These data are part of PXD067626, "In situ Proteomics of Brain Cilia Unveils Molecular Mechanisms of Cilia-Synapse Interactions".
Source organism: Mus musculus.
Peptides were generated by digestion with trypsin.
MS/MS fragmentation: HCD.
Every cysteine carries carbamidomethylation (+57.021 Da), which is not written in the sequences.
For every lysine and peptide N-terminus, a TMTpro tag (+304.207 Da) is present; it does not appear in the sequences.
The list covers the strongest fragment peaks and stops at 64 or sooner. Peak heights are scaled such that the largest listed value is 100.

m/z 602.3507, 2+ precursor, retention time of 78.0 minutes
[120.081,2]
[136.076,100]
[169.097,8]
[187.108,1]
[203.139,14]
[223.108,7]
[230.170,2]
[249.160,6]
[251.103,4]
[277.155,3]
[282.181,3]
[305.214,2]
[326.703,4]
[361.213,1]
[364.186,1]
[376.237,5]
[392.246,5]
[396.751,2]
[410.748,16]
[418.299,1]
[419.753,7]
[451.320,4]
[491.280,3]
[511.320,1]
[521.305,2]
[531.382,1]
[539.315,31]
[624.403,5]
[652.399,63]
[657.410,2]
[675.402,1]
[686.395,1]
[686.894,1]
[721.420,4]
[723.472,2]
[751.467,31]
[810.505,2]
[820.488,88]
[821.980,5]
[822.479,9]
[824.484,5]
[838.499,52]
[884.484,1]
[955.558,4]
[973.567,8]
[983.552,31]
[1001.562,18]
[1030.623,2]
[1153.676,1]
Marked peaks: 120.081 is immonium F, 136.076 is immonium Y, 169.097 is int. VS-H2O, 187.108 is int. VS, 203.139 is y2, 223.108 is int. SY-CO, 249.160 is int. YI-CO, 251.103 is int. SY, 277.155 is int. YI, 305.214 is tag ion, 364.186 is int. SYI, 392.246 is b1, 511.320 is a2, 521.305 is b2-H2O, 539.315 is b2, 624.403 is a3, 652.399 is b3, 723.472 is a4, 751.467 is b4, 810.505 is a5, 820.488 is b5-H2O, 838.499 is b5, 973.567 is a6, 983.552 is b6-H2O, 1001.562 is b6
Assignment: SFLVSYIA (99%)
Formula: C52[13C]7H91N9[15N]2O15
Calculated mass: 1202.6872 Da
Intensity explained: 85%
Bonds covered: 6 of 7
Protein match: Glutamine--tRNA ligase (Qars1, Q8BML9)
Measured neutral mass: 1202.687 Da
Residues the ladder does not order: I7-A8